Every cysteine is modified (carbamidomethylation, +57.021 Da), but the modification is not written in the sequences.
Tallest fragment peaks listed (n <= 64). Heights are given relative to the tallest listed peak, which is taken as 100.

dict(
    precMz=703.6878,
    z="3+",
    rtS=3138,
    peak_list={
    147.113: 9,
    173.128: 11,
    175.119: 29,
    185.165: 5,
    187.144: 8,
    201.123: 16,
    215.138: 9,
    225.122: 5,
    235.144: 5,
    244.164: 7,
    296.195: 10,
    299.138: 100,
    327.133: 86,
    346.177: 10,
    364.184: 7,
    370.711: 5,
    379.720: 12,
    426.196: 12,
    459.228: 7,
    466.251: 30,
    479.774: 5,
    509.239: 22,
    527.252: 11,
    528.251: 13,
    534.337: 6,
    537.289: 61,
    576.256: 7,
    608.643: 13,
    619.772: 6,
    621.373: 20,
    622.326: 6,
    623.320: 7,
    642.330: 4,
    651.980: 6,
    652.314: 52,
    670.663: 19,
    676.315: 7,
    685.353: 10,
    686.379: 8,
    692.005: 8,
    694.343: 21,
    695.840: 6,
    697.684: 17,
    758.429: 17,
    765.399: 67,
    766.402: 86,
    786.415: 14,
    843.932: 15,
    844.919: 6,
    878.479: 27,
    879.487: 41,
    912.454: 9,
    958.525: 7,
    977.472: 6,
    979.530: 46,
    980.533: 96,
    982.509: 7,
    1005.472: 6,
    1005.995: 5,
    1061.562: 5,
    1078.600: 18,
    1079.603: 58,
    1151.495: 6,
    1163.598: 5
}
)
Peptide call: VGEHN(deam)GGRDLDSLHSFVLR, near certain
Chemical formula: C90H141N29O30 | Error: +0.8 ppm | Organism: Mus musculus | Precursor neutral mass: 2108.042 Da | Stretches of unproven order: G2-E3, G6-L10, F16-L18
Marked peaks: y9++ (537.289) | y1 (175.119) | y5 (621.373) | y18+++ (670.663) | y6 (758.429) | prec-H2O+++ (697.684) | y15++ (843.932) | y14++ (786.415) | y16+++ (608.643) | y6++ (379.720) | y16++ (912.454) | b11++ (576.256) | b13++ (676.315) | b11 (1151.495) | b12++ (619.772) | y4 (534.337) | y6-H2O++ (370.711) | y8++ (479.774) | y11-H2O++ (642.330)

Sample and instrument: The sample derives from Mus musculus. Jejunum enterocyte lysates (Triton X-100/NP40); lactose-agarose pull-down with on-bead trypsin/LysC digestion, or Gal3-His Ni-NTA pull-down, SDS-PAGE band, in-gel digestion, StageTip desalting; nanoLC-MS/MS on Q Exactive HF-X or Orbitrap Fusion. The sample: strain: C57BL/6; material: jejunum enterocytes. The enzyme used for digestion was trypsin. For these spectra the fragmentation method was HCD.